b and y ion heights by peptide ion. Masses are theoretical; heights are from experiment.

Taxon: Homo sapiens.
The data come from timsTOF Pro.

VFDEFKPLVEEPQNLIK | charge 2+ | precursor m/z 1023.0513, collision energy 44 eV
247.144	35	b2
260.197	17	y2
362.171	24	b3
373.281	21	y3
487.324	36	y4
491.214	92	b4
615.382	12	y5
638.282	100	b5
712.435	99	y6
766.377	67	b6
841.478	35	y7
863.430	34	b7
970.520	65	y8
976.514	26	b8
1069.589	20	y9
1075.582	39	b9
1182.673	20	y10
1204.625	18	b10
1279.726	87	y11
1333.667	19	b11
1407.821	18	y12
1554.889	15	y13
1672.822	11	b14

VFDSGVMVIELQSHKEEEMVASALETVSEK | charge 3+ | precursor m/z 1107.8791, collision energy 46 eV
247.144	50	b2
362.171	100	b3
363.187	78	y3
563.304	28	y5
605.293	81	b6
692.346	50	y6
736.333	42	b7
805.430	32	y7
826.390	57	y15 2+
835.402	50	b8
876.467	67	y8
890.438	64	y16 2+
900.453	57	b16 2+
948.486	29	b9
958.967	95	y17 2+
1034.536	44	y10
1133.605	37	y11
1180.069	41	b21 2+
1264.645	38	y12
1293.652	7	y23 2+
1359.172	73	y24 2+
1393.688	30	y13
1405.703	52	b13
1408.706	43	y25 2+
1430.691	34	b26 2+
1437.217	79	y26 2+

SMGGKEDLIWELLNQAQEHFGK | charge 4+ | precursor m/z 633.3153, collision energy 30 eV
586.296	55	y10 2+
617.304	70	y5
705.287	49	b7
707.360	97	y12 2+
816.400	43	y7
818.371	100	b8
931.455	56	b9
944.458	62	y8
1058.501	39	y9
1171.585	41	y10
1284.670	27	y11

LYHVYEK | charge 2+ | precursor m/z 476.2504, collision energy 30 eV
276.155	25	y2
414.214	71	b3
439.219	100	y3
513.282	39	b4
538.287	55	y4
675.346	62	y5
676.345	72	b5
838.409	100	y6

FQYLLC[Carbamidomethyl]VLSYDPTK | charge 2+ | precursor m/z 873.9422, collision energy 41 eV
276.134	53	b2
345.213	32	y3
439.198	100	b3
460.240	46	y4
552.282	35	b4
623.304	36	y5
665.366	45	b5
710.336	71	y6
823.420	95	y7
922.488	56	y8
924.465	27	b7
1037.549	21	b8
1082.519	35	y9
1195.603	24	y10
1308.687	55	y11
1471.750	41	y12

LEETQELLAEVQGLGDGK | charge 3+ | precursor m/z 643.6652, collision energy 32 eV
372.177	68	b3
489.267	87	y5
601.283	100	b5
674.347	87	y7
908.452	69	y17 2+

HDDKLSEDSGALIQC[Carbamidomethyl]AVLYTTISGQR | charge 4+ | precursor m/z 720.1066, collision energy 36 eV
360.199	44	y3
413.190	20	b7 2+
447.231	37	y4
496.215	20	b4
514.220	49	b9 2+
560.315	29	y5
578.249	63	b11 2+
609.299	36	b5
634.791	40	b12 2+
661.363	30	y6
684.851	66	y12 2+
691.333	76	b13 2+
755.363	32	b14 2+
762.410	100	y7
825.374	36	b7
835.378	51	b15 2+
870.896	43	b16 2+
920.431	21	b17 2+
925.474	65	y8
940.401	21	b8
1038.558	29	y9
1058.504	38	b19 2+
1137.626	64	y10
1155.491	24	b11
1208.663	15	y11
1268.575	31	b12
1370.677	34	y25 2+
1381.659	10	b13

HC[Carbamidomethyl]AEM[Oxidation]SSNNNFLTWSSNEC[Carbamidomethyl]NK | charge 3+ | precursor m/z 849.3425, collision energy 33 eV
261.156	31	y2
298.097	31	b2
421.186	19	y3
498.177	43	b4
512.711	67	y8 2+
550.229	29	y4
563.235	77	y9 2+
581.206	70	b10 2+
619.777	34	y10 2+
645.212	23	b5
654.740	100	b11 2+
664.272	39	y5
711.282	46	b12 2+
732.244	24	b6
751.304	41	y6
761.806	41	b13 2+
819.276	17	b7
838.336	75	y7
898.362	9	b15 2+
933.319	28	b8
1024.415	26	y8
1047.362	34	b9
1063.421	50	b18 2+
1125.463	28	y9
1161.405	18	b10
1238.547	21	y10
1308.473	22	b11
1421.557	44	b12

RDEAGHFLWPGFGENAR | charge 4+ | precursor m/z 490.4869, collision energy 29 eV
333.651	58	b6 2+
360.199	40	y3
401.178	14	b3
407.186	100	b7 2+
463.728	93	b8 2+
472.215	29	b4
489.242	27	y4
517.246	32	y9 2+
529.237	81	b5
546.263	51	y5
556.767	30	b9 2+
633.804	69	b11 2+
666.295	56	b6
693.331	47	y6
750.353	29	y7
813.364	24	b7
847.406	20	y8
926.448	12	b8
1112.527	23	b9

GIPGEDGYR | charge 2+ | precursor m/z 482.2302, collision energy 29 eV
395.204	61	y3
510.231	40	y4
639.273	49	y5
696.295	100	y6
793.348	27	y7

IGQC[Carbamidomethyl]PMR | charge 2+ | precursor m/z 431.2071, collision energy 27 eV
306.159	23	y2
403.212	60	y3
563.243	63	y4
691.301	56	y5
748.323	100	y6

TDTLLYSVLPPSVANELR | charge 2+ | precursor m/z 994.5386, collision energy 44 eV
431.214	39	b4
544.298	36	b5
701.394	45	y6
707.361	22	b6
788.426	33	y7
794.393	30	b7
885.479	41	y8
893.461	33	b8
982.532	100	y9
1095.616	22	y10
1103.598	22	b10
1194.684	26	y11
1281.716	9	y12
1386.751	6	b13
1444.779	30	y13

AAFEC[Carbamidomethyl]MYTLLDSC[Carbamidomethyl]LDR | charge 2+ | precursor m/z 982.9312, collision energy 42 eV
403.230	39	y3
419.193	100	b4
563.261	40	y4
579.223	43	b5
650.293	72	y5
710.264	62	b6
765.320	66	y6
873.327	27	b7
878.404	47	y7
974.375	38	b8
991.488	42	y8
1087.459	25	b9
1092.535	34	y9
1200.543	30	b10
1255.599	85	y10
1386.639	13	y11